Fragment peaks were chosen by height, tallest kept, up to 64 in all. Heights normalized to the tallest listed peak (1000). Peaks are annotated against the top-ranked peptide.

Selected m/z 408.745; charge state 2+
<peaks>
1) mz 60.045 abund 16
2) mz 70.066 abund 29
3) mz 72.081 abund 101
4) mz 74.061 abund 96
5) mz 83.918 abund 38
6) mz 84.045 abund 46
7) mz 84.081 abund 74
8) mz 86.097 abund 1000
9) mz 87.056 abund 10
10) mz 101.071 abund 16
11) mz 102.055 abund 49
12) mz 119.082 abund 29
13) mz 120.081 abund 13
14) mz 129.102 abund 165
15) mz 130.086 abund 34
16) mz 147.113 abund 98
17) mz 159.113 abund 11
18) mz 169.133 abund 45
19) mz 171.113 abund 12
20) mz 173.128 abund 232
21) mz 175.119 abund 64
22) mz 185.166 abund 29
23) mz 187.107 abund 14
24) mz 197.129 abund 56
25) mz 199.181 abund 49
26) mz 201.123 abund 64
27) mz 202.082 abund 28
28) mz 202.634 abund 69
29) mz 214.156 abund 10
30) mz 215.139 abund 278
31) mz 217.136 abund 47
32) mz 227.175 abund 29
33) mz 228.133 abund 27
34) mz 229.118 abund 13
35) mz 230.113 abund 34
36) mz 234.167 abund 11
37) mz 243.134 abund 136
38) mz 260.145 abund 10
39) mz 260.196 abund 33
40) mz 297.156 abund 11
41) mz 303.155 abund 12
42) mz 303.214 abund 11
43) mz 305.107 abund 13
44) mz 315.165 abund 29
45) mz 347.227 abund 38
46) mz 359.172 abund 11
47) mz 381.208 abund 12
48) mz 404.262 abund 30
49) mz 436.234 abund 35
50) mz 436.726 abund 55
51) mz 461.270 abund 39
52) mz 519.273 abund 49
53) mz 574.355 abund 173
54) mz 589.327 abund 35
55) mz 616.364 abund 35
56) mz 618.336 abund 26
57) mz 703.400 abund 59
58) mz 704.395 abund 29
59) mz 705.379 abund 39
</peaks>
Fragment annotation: 147.113 [y1 +K], 260.196 [y2 +L], 347.227 [y3 +S], 461.270 [y4 +N], 574.355 [y5 +I], 703.400 [y6 +E], 243.134 [b2 +LE], 129.102 [y1-H2O], 130.086 [y1-NH3], 215.139 [a2], 173.128 [int SL-CO], 201.123 [int SL], 202.082 [int NS], 228.133 [int IN], 297.156 [int INS-H2O], 315.165 [int INS], 60.045 [S immonium], 84.045 [E-H2O immonium], 84.081 [K-NH3 immonium], 86.097 [L/I immonium], 87.056 [N immonium], 102.055 [E immonium]
Proposed sequence: LEINSLK [0.80]; alternatively IEINSLK [0.20]
The I/L forms fit the peaks equally well.
Measured neutral mass: 815.475 Da

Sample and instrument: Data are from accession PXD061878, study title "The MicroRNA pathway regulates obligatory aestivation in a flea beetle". The origin of the sample is Psylliodes chrysocephalus. Sample details: material: whole body, adult females (pool of 4). Cleaved with trypsin. Instrument: Q Exactive, HCD.